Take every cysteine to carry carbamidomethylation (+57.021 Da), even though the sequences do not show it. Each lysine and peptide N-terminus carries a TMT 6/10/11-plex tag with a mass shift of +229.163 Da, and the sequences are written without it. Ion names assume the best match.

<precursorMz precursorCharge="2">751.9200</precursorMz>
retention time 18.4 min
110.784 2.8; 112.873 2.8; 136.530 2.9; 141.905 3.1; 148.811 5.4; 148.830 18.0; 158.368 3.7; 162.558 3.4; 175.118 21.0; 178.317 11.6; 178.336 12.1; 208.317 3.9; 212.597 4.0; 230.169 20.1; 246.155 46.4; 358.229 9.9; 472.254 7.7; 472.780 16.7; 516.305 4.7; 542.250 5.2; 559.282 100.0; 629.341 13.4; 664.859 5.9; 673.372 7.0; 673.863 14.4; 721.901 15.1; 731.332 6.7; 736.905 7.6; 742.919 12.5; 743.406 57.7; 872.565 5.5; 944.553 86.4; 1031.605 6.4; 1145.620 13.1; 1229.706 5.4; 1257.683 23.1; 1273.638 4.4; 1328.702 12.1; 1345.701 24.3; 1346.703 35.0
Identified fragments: y(1) = 175.118, y(2) = 246.155, y(4) = 472.254, y(5) = 559.282, y(7) = 731.332, y(9) = 1145.620, b(1) = 358.229, b(5) = 944.553, b(5)²⁺ = 472.780, b(6)²⁺ = 516.305, b(8) = 1257.683, b(8)²⁺ = 629.341, b(9) = 1328.702, b(9)²⁺ = 664.859, y(5)-NH3 = 542.250, prec-H2O²⁺ = 742.919, prec-NH3²⁺ = 743.406, cleaved tag = 230.169
Match: QGKGDSPEAR - 99%
Mods: only the fixed ones
Formula: C57[13C]8H109N17[15N]2O21
Theoretical neutral mass: 1501.8254 Da
Error: -0.0 ppm
Matched intensity: 70%
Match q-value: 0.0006
Protein match: Vinculin (VCL, P18206)
Position in protein: 451-460
Order taken from the database: G2-K3, G4-D5, P7-E8

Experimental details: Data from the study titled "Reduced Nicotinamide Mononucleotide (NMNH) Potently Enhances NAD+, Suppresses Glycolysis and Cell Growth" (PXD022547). Sample origin: Homo sapiens. Experimental condition: material: cultured cells. Digestion enzyme: trypsin. The mass spectrometer used was Orbitrap Fusion Lumos, with HCD as the fragmentation method.